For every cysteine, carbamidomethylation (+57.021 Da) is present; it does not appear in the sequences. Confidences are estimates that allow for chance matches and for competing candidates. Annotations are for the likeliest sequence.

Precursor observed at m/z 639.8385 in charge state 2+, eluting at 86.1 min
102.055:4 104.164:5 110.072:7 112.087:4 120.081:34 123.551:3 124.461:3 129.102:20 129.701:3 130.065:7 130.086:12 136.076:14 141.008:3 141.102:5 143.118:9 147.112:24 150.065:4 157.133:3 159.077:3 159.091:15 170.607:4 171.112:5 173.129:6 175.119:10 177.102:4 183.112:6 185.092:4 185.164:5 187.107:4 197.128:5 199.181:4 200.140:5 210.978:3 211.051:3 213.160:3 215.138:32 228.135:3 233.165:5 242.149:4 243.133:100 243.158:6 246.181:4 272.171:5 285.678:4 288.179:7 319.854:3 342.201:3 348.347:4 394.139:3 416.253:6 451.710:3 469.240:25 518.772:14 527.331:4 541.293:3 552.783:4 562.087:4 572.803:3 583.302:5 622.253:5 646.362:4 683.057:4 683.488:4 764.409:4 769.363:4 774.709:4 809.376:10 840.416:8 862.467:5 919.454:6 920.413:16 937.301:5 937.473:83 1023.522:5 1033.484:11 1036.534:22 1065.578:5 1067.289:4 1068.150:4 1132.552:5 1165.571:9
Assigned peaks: 147.11 (y1 +K), 246.18 (y2 +V), 583.30 (y5 +SD(+21.98)L), 840.42 (y7 +AW), 937.47 (y8 +P), 469.24 (y8^2), 1036.53 (y9 +V), 518.77 (y9^2), 1165.57 (y10 +E), 243.13 (b2 +IE), 342.20 (b3 +V), 920.41 (b8), 1033.48 (b9 +L), 1132.55 (b10 +V), 129.10 (y1-H2O), 130.09 (y1-NH3), 919.45 (y8-H2O), 215.14 (a2), 185.16 (internal-LV-CO), 197.13 (internal-VP), 213.16 (internal-LV), 102.06 (imm. E), 159.09 (imm. W)
Peptide: IEVPAWSDLVK, carrying a sodium ion in place of a proton (+21.982 Da) at an undetermined site
How sure: good
Observed mass: 1277.662 Da

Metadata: In terms of species, the sample is from Marchantia polymorpha. The sample: run type: fraction series; material: thallus with rhizoids; pooled conditions: Tak-1, Tak-2, Mpfer-1, Mpmri-1; extract: strong cation exchange fractionation; fraction: SCX fraction 7. The proteins underwent trypsin digestion. Instrument = Q Exactive Plus; fragmentation = HCD.